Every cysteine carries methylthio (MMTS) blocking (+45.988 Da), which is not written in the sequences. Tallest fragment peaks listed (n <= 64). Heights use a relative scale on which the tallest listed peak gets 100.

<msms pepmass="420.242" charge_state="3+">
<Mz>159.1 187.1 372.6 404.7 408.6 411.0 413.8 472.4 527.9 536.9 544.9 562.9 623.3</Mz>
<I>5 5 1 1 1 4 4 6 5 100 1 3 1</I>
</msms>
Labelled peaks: [(472.4, "y8++"), (536.9, "y9++"), (187.1, "b2+"), (527.9, "y9-H2O++"), (159.1, "a2+")]
Candidate: SVESLQVNVKR
Confidence in the match: probable, 90%
Matched intensity: 88% | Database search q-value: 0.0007 | Measured neutral mass: 1257.704 Da

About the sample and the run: The sample material stems from Bemisia tabaci. The sample: material: whole adult insects; medium: cotton seedlings. The proteins underwent trypsin digestion. Acquisition instrument: LTQ Orbitrap Velos. Fragment m/z values are accurate only to about 0.5.